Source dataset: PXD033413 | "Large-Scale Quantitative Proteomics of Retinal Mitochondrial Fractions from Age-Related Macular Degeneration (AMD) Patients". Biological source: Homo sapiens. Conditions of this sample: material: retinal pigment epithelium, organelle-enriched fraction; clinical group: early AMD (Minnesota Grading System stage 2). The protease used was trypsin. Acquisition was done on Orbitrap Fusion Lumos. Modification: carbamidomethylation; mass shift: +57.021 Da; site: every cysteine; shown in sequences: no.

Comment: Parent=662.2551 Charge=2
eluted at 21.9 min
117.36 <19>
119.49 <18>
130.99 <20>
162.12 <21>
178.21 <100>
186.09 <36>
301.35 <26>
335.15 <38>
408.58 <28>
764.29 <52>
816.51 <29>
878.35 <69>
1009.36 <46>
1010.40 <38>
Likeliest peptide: ANEMNANEDCR
P(correct): 90%
Other contenders: none in contention
Formula: C48H78N18O22S2; Mass error: -1.7 ppm; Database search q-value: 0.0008; Taxon: Homo sapiens; Residues whose order the peaks leave open: A1-N2, E3-M4, A6-D9, C10-R11
Peak identities: 186.09 (b2); 335.15 (y2); 764.29 (y6); 878.35 (y7)